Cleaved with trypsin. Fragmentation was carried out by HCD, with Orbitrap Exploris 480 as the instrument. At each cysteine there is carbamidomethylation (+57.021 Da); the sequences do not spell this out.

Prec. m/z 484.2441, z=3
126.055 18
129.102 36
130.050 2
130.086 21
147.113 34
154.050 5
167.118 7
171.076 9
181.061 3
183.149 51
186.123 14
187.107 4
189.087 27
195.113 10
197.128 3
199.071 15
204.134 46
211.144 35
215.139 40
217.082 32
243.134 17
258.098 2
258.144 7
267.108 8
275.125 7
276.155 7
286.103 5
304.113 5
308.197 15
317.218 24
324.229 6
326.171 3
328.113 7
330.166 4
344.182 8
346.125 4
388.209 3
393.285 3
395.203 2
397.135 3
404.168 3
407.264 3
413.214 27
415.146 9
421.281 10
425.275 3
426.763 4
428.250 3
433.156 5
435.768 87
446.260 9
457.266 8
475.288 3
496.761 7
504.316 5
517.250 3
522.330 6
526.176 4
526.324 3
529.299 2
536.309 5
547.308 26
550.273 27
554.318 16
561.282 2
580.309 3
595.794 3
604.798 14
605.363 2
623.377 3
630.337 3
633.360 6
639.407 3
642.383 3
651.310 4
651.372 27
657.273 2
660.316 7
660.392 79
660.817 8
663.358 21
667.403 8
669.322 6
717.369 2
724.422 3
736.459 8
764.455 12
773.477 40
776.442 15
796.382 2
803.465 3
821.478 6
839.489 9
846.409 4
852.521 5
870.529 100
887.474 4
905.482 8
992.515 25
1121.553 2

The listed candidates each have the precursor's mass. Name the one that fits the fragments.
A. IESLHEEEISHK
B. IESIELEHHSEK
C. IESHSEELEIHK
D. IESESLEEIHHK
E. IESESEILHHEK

E, i.e. IESESEILHHEK. How many b and y ions match? 8 for A, 8 for B, 7 for C, 11 for D and 15 for E.

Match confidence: almost certain, 99%
Ion assignments: 215.139 is a2 | 129.102 is y1-H2O | 147.113 is y1 | 413.214 is y3 | 550.273 is y4 | 992.515 is y8 | 663.358 is y5 | 130.086 is y1-NH3 | 243.134 is b2 | 776.442 is y6 | 604.798 is y10++ | 905.482 is y7 | 660.817 is y11-H2O++ M+1 | 660.316 is y11-H2O++ | 496.761 is y8++ | 258.144 is y2-H2O | 276.155 is y2 | 328.113 is ESE-H2O internal | 669.322 is y11++ | 433.156 is ESES internal | 304.113 is SES internal | 286.103 is SES-H2O internal | 330.166 is b3 | 346.125 is ESE internal | 887.474 is y7-H2O | 404.168 is HHE internal | 595.794 is y10-H2O++ | 388.209 is LHH internal | 517.250 is LHHE internal | 561.282 is y9++ | 657.273 is b6-H2O | 395.203 is y3-H2O | 1121.553 is y9